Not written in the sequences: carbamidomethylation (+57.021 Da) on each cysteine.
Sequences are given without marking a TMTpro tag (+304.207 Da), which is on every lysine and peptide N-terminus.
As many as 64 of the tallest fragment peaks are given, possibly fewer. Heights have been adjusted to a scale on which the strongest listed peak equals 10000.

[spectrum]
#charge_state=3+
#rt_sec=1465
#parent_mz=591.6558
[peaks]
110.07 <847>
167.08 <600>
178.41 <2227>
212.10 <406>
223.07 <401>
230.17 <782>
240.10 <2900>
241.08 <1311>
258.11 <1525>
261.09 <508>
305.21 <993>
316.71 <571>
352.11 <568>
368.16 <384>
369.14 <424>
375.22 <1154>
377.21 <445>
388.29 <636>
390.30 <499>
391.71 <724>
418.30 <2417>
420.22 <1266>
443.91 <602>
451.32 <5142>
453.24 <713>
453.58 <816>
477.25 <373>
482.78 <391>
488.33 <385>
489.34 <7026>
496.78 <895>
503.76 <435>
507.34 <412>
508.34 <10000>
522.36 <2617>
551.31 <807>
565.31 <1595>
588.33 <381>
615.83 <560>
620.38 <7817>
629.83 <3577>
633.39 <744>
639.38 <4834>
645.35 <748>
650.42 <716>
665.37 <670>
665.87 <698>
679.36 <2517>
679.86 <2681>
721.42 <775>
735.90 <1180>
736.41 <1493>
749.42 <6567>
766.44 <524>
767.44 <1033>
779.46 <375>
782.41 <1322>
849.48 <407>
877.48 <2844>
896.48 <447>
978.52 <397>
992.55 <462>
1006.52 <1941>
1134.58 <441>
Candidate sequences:
#1 LAMEQEQMGK (secure)
PTMs: only the fixed ones
Chemical formula: C63[13C]14H131N15[15N]4O23S2
Theoretical neutral mass: 1771.9458 Da
Precursor error: -0.1 ppm
From protein: pre-mRNA 3' end processing protein WDR33 (WDR33, Q9C0J8)
Neutral mass: 1771.946 Da
Fragment matches: 508.34 -> y2, 620.38 -> b3, 489.34 -> b2, 749.42 -> b4, 451.32 -> y1, 639.38 -> y3, 240.10 -> internal EQ-H2O, 877.48 -> b5, 418.30 -> b1, 1006.52 -> b6, 258.11 -> internal EQ, 767.44 -> y4, 305.21 -> cleaved tag, 721.42 -> a4, 261.09 -> internal ME, 390.30 -> a1, 896.48 -> y5, 1134.58 -> b7, 503.76 -> y6-H2O++, 849.48 -> a5, 978.52 -> a6
Probable co-eluting peptide: GPEGHPLHEVLLEQAK, charge 4, m/z 591.34; its peaks: 522.36 -> y2, 588.33 -> b3, 645.35 -> b4, 650.42 -> y3, 779.46 -> y4, 782.41 -> b5, 992.55 -> b7

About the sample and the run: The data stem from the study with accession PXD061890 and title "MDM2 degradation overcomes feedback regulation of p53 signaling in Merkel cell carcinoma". Species: Homo sapiens. Digestion protease: trypsin. The instrument was Orbitrap Fusion Lumos, and the fragmentation method was HCD.